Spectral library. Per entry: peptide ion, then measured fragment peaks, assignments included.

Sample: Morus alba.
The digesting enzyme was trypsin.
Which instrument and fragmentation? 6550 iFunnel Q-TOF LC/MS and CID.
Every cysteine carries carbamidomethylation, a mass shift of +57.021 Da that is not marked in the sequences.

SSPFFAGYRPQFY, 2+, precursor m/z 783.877
70.0644  77.9 <imm P>; 72.0796  24.3; 86.0958  22.2; 91.0519  29.8; 115.0836  16.4; 143.1163  14.3
157.1294  22.5; 169.0992  23.9; 171.1106  21.1; 182.0764  20.1; 203.0653  28.7; 217.1322  19.8
223.0804  16.2; 226.1270  14.3; 239.1680  19.0; 245.1277  24.5; 249.0462  21.8; 272.1216  18.3 <b3>
286.1138  24.0; 317.1641  16.3; 329.1049  26.3; 329.1430  29.9; 332.1173  20.0; 333.1561  15.1
338.1842  48.0; 355.2016  19.4; 376.1597  20.1; 392.1832  17.5; 401.2461  13.6; 413.2384  15.2
425.2046  21.8; 445.2193  13.7; 448.2367  16.7; 449.1968  29.3; 449.2488  14.6; 451.2377  18.2
485.2580  17.9; 487.1991  19.6; 502.2625  19.9; 506.1938  19.7; 532.7679  23.3; 538.2484  17.1
548.2534  14.1 <b5-H2O>; 554.2717  37.3 <y4>; 571.2108  15.0; 573.2742  21.4; 576.7760  16.5; 585.3052  20.5
592.7945  16.7; 601.2675  27.0; 605.2619  24.6; 606.2962  49.5; 619.2838  15.9 <b6-H2O>; 620.3007  26.2
635.3069  20.3; 637.2927  36.0 <b6>; 637.3383  22.2; 641.1672  16.6; 653.2822  14.6; 657.8066  25.4
674.8693  15.1; 679.8424  14.8; 693.3365  23.9 <b12^2>; 696.8409  100.0 <y11^2>; 698.3127  16.4; 699.4119  13.9
704.2708  16.0; 710.3492  17.8 <y5>; 723.2986  45.9; 730.5944  45.0; 731.8653  13.6; 740.8622  25.9
746.3407  25.1; 747.3058  14.6; 750.3500  16.9; 756.4895  30.9; 762.6462  31.7; 763.3873  16.9
774.8691  24.2 <precursor-H2O^2>; 791.6100  14.8; 813.8917  26.0; 840.3936  16.4; 844.4268  21.5; 848.3665  25.2
851.3310  17.0; 860.3566  31.1; 863.2177  14.3; 898.4891  16.0; 920.9655  27.3; 930.4379  63.9 <y7>
935.9544  44.4; 974.4363  22.6; 991.5594  13.9; 1001.4803  47.0 <y8>; 1013.4869  24.0 <b9>; 1034.9592  20.4
1070.4895  14.8; 1148.5404  36.8 <y9>; 1259.3988  15.2; 1385.6741  14.3 <b12>
Reliability: near certain, 99%

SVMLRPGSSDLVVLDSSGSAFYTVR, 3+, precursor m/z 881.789
72.0798  100.0 <imm V>; 86.0951  46.4 <imm L/I>; 102.0521  23.8; 110.0684  10.5; 171.1460  14.1; 175.1172  37.6 <y1>
186.1634  15.1; 187.1057  29.9 <b2>; 199.1387  9.4; 200.1491  12.7; 213.1523  16.4; 217.1323  11.6
228.1298  12.1; 242.1490  10.9; 244.0931  12.9; 274.1816  15.2; 288.1329  19.4; 327.2297  10.4
364.1913  13.7; 375.2363  29.2 <y3>; 390.1516  10.2; 401.1419  12.8; 415.2202  10.3 <int. SDLV>; 483.2790  11.8
485.7244  9.5; 515.7588  11.9 <b10^2>; 528.7717  12.3; 538.2977  24.6 <y4>; 551.7968  9.3; 554.2960  14.1
563.2849  10.0 <b11-H2O^2>; 572.2896  28.5 <b11^2>; 587.3270  33.3 <b5>; 607.7838  11.5; 607.8296  17.0; 612.8213  31.1 <b12-H2O^2>
613.3231  32.6 <b12-NH3^2>; 614.8103  17.5; 619.2932  9.6; 621.8260  69.3 <b12^2>; 625.9165  17.1; 643.2980  11.5 <y12-NH3^2>
651.8187  19.0 <y12^2>; 652.3033  14.2; 653.8694  10.1; 663.8029  13.6; 669.8680  9.2; 671.3682  34.3 <b13^2>
685.3685  32.7 <y5>; 692.3527  18.7 <y13-H2O^2>; 700.8917  11.1; 701.3317  11.8; 704.8602  10.4; 709.8454  15.3
718.9085  9.6 <b14-H2O^2>; 719.3169  11.0; 727.9211  12.6; 728.4043  36.1; 729.8756  10.6; 738.3985  11.2 <y6-H2O>
756.3956  31.7 <y6>; 763.8881  9.8; 780.6182  12.3; 780.9963  11.3; 782.4684  10.0; 785.4053  22.2 <b15^2>
785.4359  24.4; 802.2615  24.1; 829.4470  13.8; 832.4756  21.7; 837.1906  9.4; 840.4318  10.6
843.4355  48.6 <y7>; 851.4192  24.2; 853.0421  9.8; 859.4504  15.0; 859.9662  13.7; 863.4397  12.0 <b17-H2O^2>
868.4910  9.5; 870.7571  25.5; 872.4571  13.4 <b17^2>; 872.9438  16.1; 875.7651  19.1; 900.4548  67.9 <y8>
950.4388  11.6; 963.8189  12.7; 970.9881  13.3 <b20-H2O^2>; 980.4727  9.7 <y19^2>; 987.4854  22.8 <y9>; 997.4495  9.5
1042.8981  10.7; 1074.5229  44.2 <y10>; 1088.1375  19.2; 1143.5770  35.0 <b11>; 1189.5526  60.6 <y11>; 1242.6411  48.2 <b12>
1302.6348  38.1 <y12>; 1303.6105  14.4; 1341.7240  23.4 <b13>; 1401.7084  13.5 <y13>
Reliability: near certain, 99%